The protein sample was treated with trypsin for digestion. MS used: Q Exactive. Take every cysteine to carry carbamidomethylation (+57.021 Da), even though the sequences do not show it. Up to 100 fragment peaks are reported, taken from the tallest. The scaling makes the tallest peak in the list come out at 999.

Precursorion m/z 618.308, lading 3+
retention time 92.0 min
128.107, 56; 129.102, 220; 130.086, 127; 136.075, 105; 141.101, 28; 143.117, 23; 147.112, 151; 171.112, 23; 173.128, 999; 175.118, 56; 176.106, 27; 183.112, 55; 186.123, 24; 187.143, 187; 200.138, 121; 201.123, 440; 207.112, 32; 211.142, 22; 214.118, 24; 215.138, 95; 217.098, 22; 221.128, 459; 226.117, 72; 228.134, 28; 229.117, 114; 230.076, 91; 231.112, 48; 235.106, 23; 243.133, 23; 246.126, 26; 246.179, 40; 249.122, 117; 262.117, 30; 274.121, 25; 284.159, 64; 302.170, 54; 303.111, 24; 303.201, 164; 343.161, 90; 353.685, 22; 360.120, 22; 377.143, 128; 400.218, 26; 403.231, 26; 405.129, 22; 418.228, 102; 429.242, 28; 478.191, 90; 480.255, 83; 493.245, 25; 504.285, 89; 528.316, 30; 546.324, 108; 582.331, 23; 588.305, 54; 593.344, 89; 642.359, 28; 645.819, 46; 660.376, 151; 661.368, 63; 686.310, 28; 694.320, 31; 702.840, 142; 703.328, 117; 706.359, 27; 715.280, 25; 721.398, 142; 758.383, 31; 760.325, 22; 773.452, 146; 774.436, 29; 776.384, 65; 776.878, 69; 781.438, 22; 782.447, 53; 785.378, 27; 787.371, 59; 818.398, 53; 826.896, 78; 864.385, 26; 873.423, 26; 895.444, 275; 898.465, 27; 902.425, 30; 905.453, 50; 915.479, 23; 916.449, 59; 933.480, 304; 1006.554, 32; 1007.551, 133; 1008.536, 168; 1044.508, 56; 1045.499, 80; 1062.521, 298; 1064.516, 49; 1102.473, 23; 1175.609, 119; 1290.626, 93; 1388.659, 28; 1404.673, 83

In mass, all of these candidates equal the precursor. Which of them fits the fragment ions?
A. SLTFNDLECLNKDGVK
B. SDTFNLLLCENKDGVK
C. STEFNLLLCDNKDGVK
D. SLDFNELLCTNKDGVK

SLTFNDLECLNKDGVK, listed as A. The b and y ion matches total 18 for A, 10 for B, 6 for C and 8 for D.

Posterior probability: 99%
Ion assignments:
129.102 y1-H2O
130.086 y1-NH3
147.112 y1
173.128 a2
183.112 b2-H2O
187.143 int LT-CO
200.138 int LN-CO
201.123 b2
215.138 int LT
221.128 int TF-CO
228.134 int LN
229.117 int DL
230.076 int ND
231.112 int TF-H2O
243.133 int LE
246.126 int CL-CO
246.179 y2
249.122 int TF
262.117 int FN
274.121 int CL
284.159 b3-H2O
302.170 b3
303.201 y3
343.161 int NDL
377.143 int FND
400.218 y4-H2O
418.228 y4
478.191 int TFND
528.316 y5-H2O
546.324 y5
588.305 y10 2+
642.359 y6-H2O
645.819 y11 2+
694.320 y12-NH3 2+
702.840 y12 2+
773.452 y7
776.384 y13 2+
776.878 y13 2+ isotope
826.896 y14 2+
902.425 b8-H2O
915.479 y8-H2O
916.449 y8-NH3
933.480 y8
1044.508 y9-H2O
1045.499 y9-NH3
1062.521 y9
1175.609 y10
1290.626 y11
1404.673 y12